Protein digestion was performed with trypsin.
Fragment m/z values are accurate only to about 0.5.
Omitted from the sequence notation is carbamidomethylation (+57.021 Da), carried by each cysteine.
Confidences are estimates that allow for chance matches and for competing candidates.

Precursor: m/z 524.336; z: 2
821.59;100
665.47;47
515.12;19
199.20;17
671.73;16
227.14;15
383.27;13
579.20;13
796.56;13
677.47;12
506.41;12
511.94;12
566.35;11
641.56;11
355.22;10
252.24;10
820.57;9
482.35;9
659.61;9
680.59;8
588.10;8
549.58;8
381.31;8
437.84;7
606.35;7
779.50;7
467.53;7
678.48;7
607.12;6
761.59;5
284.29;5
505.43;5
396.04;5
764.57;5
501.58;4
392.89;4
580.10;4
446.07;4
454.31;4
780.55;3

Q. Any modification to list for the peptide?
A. Yes. Modification(s): a heavy SILAC label on K10.

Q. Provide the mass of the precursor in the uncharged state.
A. Computed: 1046.657 Da. Method: (m/z − 1.00728) × 2.

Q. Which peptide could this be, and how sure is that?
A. IIGVVSNIPK[Label:13C(6)15N(2)]
Reliability: high, 99%

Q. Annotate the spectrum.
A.
ion	m/z
y2	252.24
y5	566.35
y6	665.47
y7	764.57
y8	821.59
b2	227.14
b3	284.29
b4	383.27
b5	482.35
b8	796.56
b8-NH3	779.50
a2	199.20
a4	355.22
a5	454.31
b8-NH3 iso1	780.55

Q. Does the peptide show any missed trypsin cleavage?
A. None.

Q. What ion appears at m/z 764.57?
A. m/z 764.57 represents y7, namely the last 7 residues (VVSNIPK), charge 1+.